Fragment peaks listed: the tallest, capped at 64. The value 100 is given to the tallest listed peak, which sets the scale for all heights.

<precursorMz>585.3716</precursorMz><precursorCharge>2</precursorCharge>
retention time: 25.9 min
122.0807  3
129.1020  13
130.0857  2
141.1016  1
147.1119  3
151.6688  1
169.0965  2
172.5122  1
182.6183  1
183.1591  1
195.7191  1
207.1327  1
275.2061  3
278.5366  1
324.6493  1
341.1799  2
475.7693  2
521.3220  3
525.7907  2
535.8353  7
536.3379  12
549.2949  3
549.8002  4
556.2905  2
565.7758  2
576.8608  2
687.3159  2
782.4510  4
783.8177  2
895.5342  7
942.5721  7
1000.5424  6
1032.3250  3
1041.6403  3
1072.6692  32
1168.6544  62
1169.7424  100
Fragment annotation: 129.1020 y1-18; 130.0857 y1-17; 147.1119 y1; 275.2061 y2; 521.3220 y9^2; 576.8608 p-17^2; 782.4510 b7; 895.5342 b8; 942.5721 y8; 1041.6403 y9
Proposed peptide: KVNNNVLIKK, fairly confident, 90%
Elemental formula: C52H96N16O14
Theoretical neutral mass: 1168.7292 Da
Mass error: -0.5 ppm
Share of listed intensity explained: 15%
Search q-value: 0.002
From protein: Lysophospholipase D GDPD1 (GDPD1, Q8N9F7)
Protein's organism: Homo sapiens

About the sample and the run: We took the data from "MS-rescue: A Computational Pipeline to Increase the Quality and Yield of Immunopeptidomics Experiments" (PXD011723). Sample origin: Homo sapiens. Sample details: strain: Jurkat; material: cells; health: T-cell acute lymphoblastic leukemia; treatment: lysis with sodium deoxycholate; dose: 0.25% (w/v); extract: HLA class I immunoprecipitation (W6/32); fraction: pooled odd fractions. No enzymatic digestion preceded the measurement of these peptides. Spectra were acquired on Orbitrap Fusion Lumos.